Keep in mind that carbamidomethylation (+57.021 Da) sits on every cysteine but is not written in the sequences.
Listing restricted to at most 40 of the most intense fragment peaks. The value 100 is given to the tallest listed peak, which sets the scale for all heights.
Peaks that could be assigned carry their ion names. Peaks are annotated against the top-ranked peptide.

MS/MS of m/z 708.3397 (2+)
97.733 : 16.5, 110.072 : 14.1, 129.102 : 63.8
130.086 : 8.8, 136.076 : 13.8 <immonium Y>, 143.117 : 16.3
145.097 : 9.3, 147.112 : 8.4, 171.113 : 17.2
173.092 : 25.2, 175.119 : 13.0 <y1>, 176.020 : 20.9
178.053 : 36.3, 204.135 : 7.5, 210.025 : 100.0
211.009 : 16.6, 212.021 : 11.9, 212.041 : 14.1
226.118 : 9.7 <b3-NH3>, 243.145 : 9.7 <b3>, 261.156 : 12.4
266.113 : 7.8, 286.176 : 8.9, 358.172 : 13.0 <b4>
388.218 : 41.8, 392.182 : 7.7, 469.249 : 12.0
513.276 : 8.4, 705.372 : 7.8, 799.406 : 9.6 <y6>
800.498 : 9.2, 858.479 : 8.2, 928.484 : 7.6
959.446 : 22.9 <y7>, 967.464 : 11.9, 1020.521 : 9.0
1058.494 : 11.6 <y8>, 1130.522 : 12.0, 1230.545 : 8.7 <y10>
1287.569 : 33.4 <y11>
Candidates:
1. KGGDVCFSQVYR [99%]
PTMs: only the fixed ones | Chemical formula: C61H94N18O19S | Calculated monoisotopic mass: 1414.6663 Da | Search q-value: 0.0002 | Neutral mass: 1414.665 Da

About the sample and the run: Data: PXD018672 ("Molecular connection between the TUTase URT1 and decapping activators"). The sample under study is from Arabidopsis thaliana. Proteins were subjected to digestion with trypsin.